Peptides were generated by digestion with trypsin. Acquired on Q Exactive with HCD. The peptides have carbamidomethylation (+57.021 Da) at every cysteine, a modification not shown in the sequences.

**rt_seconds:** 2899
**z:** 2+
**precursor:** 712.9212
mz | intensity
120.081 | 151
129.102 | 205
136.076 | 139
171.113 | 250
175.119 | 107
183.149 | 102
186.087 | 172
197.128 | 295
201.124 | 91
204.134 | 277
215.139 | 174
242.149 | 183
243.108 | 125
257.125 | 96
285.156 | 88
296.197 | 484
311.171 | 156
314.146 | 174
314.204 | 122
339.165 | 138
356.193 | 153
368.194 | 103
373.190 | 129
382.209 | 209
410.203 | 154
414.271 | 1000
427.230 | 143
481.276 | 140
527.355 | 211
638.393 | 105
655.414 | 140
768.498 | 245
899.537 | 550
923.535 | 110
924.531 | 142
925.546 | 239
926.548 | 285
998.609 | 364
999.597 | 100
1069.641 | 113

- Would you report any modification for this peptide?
  No, none.

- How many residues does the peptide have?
  14 amino acid residues.

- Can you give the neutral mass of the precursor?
  1423.828 Da, the result of (m/z minus 1.00728) times 2.

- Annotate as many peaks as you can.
  y2 = 204.134, y4 = 414.271, y5 = 527.355, y6 = 655.414, y7 = 768.498, y8 = 899.537, y9 = 998.609, y10 = 1069.641, b2 = 171.113, b3 = 242.149, b4 = 356.193, b5 = 427.230, y1-H2O = 129.102, y6-NH3 = 638.393, b4-NH3 = 339.165, b5-NH3 = 410.203, int(AN) = 186.087, int(GAN) = 243.108, int(ANA) = 257.125, int(NAV) = 285.156, int(GANA) = 314.146, int(MIQ) = 373.190

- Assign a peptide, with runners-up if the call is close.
  LGANAVMIQLPIGK (confidence 0.99)

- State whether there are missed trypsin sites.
  None present.

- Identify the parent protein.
  Elongation factor G (fusA, B0MHE9, Anaerostipes caccae), residues 152 to 165.

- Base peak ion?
  m/z 414.271 is identified as y4, representing the last 4 residues (PIGK), charge 1+.